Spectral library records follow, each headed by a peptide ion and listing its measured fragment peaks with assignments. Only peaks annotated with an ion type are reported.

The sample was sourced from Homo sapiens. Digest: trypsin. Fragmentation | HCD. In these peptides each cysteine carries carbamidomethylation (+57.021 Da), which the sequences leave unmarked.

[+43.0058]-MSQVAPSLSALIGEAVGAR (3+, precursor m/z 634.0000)
101.071 17 immonium Q
102.055 16 immonium E
158.092 5 y1-NH3
175.119 45 y1
228.134 7 internal-AVG
258.108 11 internal-GEA
286.149 13 y3-NH3
303.177 14 y3
402.244 6 y4
456.246 12 internal-PSLSA
473.284 21 y5
489.210 14 b4
542.246 6 b5-H2O
560.250 46 b5
602.322 15 y6
659.347 100 y7
726.325 13 b7-H2O
744.325 11 b7
772.428 41 y8
885.515 17 y9
Conf.: 90%

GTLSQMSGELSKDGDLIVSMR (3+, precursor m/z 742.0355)
159.077 11 b2
175.119 19 y1
254.150 48 b3-H2O
393.189 15 y3
492.262 42 y4
605.345 31 y5
718.433 15 y6
760.405 24 y14^2
803.910 68 y15^2
869.438 81 y16^2
890.481 19 y8
924.942 18 y17-NH3^2
933.475 18 y17^2
950.968 15 b19-H2O^2
976.978 63 y18^2
977.480 100 y18^2+i
1005.499 18 y9
1006.506 18 y9+i
1220.629 15 y11
Conf.: 99%

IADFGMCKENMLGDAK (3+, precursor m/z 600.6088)
104.053 12 immonium M
120.081 38 immonium F
129.102 43 y1-H2O
130.086 22 y1-NH3
133.043 13 immonium C(cam)
147.113 31 y1
157.133 100 a2
167.093 14 y3^2
185.128 69 b2
200.139 9 y2-H2O
201.124 3 y2-NH3
218.150 90 y2
235.107 29 internal-DF-CO
263.102 5 internal-DF
286.139 4 internal-LGD
289.132 16 internal-CK
300.155 51 b3
320.124 24 internal-DFG
333.175 11 y3
349.098 4 internal-GMC
390.197 43 y4
391.159 10 internal-ADFG
503.281 20 y5
583.271 22 y10^2
616.311 4 y6-H2O
634.319 14 y6
648.784 10 y11^2
668.787 4 y12-NH3^2
677.300 55 y12^2
748.360 25 y7
750.833 55 y13^2
751.337 58 y13^2+i
799.339 3 y14-H2O^2
799.830 9 y14-NH3^2
808.347 84 y14^2
835.353 14 y15-NH3^2
843.866 99 y15^2
877.408 26 y8
1005.501 20 y9
1165.528 19 y10
1297.528 4 b11
Conf.: 99%